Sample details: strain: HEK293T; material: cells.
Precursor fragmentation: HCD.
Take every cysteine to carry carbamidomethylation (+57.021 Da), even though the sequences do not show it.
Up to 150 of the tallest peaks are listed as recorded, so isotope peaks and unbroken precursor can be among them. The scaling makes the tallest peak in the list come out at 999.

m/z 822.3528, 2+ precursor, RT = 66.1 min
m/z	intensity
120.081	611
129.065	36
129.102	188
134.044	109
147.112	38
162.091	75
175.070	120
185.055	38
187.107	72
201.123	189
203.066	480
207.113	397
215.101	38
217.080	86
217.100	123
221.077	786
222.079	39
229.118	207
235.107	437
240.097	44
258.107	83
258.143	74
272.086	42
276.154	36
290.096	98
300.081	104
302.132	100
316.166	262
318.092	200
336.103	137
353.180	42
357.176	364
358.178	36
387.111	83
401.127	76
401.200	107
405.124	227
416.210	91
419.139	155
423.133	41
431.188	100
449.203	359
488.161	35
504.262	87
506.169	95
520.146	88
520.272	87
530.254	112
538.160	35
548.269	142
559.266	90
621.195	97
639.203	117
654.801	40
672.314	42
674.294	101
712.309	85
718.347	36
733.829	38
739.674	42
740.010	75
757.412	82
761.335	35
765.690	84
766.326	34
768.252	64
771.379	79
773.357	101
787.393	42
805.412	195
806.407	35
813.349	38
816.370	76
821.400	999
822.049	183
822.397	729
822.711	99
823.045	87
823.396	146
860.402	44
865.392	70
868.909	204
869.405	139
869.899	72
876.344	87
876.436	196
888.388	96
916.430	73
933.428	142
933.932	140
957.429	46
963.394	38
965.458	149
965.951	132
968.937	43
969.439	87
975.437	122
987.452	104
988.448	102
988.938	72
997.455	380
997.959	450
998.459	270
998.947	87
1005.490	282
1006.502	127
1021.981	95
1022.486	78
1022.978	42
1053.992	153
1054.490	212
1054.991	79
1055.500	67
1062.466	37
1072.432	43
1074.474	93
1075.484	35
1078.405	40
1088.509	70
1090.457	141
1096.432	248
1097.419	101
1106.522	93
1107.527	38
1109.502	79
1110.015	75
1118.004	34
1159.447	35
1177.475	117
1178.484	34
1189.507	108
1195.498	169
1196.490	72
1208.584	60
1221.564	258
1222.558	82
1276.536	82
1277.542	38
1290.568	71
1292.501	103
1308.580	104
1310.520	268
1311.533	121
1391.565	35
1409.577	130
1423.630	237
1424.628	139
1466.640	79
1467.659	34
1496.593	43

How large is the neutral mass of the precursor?
The neutral mass is 1642.691 Da, from (m/z − 1.00728) × 2.

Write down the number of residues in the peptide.
It contains 15 residues.

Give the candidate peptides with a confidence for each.
FSVDVKEAETDSDSD
Probability correct: 0.99
Competing matches: -

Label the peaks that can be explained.
120.081 -> F immonium | 134.044 -> y1 | 187.107 -> internal SV | 203.066 -> y2-H2O | 207.113 -> a2 | 215.101 -> internal VD | 217.080 -> internal TD | 217.100 -> b2-H2O | 221.077 -> y2 | 222.079 -> y2 M+1 | 235.107 -> b2 | 258.143 -> internal KE | 272.086 -> internal SDS-H2O | 290.096 -> internal SDS | 302.132 -> internal SVD | 316.166 -> b3-H2O | 318.092 -> y3-H2O | 336.103 -> y3 | 401.200 -> internal SVDV | 405.124 -> y4-H2O | 419.139 -> internal TDSD | 423.133 -> y4 | 431.188 -> b4-H2O | 449.203 -> b4 | 520.146 -> y5-H2O | 520.272 -> a5 | 530.254 -> b5-H2O | 538.160 -> y5 | 548.269 -> b5 | 621.195 -> y6-H2O | 639.203 -> y6 | 654.801 -> b12²⁺ | 712.309 -> b13²⁺ | 768.252 -> y7 | 787.393 -> b7-H2O | 805.412 -> b7 | 813.349 -> parent-H2O²⁺ | 876.436 -> b8 | 1005.490 -> b9 | 1006.502 -> b9 M+1 | 1078.405 -> y10-H2O | 1088.509 -> b10-H2O | 1096.432 -> y10 | 1106.522 -> b10 | 1107.527 -> b10 M+1 | 1177.475 -> y11-H2O | 1178.484 -> y11-H2O M+1 | 1195.498 -> y11 | 1221.564 -> b11 | 1222.558 -> b11 M+1 | 1290.568 -> b12-H2O | 1292.501 -> y12-H2O | 1308.580 -> b12 | 1310.520 -> y12 | 1311.533 -> y12 M+1 | 1391.565 -> y13-H2O | 1409.577 -> y13 | 1423.630 -> b13 | 1424.628 -> b13 M+1 | 1496.593 -> y14

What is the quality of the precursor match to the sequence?
Calculated m/z 822.3496 implies an error of +3.9 ppm.